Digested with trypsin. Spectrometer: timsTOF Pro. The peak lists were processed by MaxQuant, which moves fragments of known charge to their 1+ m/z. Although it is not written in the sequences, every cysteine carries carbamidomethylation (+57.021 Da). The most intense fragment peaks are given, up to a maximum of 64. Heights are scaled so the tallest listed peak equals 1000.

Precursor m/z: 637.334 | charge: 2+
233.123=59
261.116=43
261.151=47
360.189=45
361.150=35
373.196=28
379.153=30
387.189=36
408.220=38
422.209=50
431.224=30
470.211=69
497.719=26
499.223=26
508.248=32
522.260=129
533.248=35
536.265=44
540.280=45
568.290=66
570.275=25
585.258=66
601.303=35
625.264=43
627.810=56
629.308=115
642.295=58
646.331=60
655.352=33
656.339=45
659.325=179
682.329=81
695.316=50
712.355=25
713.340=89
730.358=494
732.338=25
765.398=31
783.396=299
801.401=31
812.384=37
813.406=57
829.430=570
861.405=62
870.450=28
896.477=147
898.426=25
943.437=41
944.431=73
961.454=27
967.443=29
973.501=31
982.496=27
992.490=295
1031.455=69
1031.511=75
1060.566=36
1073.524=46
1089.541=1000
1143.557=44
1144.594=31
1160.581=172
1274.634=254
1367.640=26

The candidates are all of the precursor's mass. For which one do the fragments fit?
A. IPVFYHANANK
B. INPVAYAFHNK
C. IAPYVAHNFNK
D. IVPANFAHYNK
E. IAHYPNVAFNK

C, that is, IAPYVAHNFNK. How many b and y ions does each candidate match? 2 for A, 2 for B, 9 for C, 2 for D and 4 for E.

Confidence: 99%
Peaks accounted for: y2 at 261.151, internal-PYV at 360.189, y3 at 408.220, internal-VAHN at 422.209, internal-APYV at 431.224, internal-AHNF at 470.211, y4 at 522.260, y5-NH3 at 642.295, y5 at 659.325, internal-PYVAHN at 682.329, y6-NH3 at 713.340, y6 at 730.358, y7-NH3 at 812.384, y7 at 829.430, y8 at 992.490, y9 at 1089.541, y10-NH3 at 1143.557, y10 at 1160.581